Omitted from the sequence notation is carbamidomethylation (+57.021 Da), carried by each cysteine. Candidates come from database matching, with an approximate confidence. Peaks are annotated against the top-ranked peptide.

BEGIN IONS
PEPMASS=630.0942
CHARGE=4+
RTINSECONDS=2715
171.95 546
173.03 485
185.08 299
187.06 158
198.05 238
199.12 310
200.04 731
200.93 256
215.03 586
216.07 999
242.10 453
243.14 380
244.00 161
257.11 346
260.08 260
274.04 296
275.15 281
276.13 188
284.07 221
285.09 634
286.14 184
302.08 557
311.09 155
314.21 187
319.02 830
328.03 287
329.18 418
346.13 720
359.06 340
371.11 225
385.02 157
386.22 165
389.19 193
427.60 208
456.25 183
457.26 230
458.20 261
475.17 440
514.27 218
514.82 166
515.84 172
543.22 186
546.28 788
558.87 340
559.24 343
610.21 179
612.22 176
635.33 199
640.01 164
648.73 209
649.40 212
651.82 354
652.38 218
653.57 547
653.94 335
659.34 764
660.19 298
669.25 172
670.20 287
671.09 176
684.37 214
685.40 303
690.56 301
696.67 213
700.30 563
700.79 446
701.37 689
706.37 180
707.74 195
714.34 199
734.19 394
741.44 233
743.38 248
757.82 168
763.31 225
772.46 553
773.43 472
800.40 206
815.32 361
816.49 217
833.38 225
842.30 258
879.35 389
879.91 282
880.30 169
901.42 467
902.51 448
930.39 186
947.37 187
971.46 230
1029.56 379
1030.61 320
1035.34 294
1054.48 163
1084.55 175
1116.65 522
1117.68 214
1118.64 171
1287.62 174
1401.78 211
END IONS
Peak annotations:
- 546.28: y5+
- 1401.78: y15+
- 701.37: y15++
- 242.10: b2+ +KI
- 329.18: b3+ +S
- 1116.65: b11+
- 558.87: b11++
- 879.91: b18++
- 741.44: y8-H2O+
- 311.09: b3-H2O+
- 815.32: b17++ or y17++
- 1117.68: b11+ M+1
First choice: KISVTVSSSARPSGSGQEVGGQTAVK, moderate, 65%
Precursor neutral mass: 2516.348 Da

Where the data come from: Species sampled: Homo sapiens. Sample conditions: strain: U2OS; material: cell lysate immunoprecipitate; treatment: untreated control; antibody: control IgG; extract: immunoprecipitation, on-bead digestion. The digest was prepared with trypsin. For these measurements the instrument was Orbitrap Fusion Lumos and fragmentation was done by HCD. Expect fragment mass errors of up to 0.5 m/z.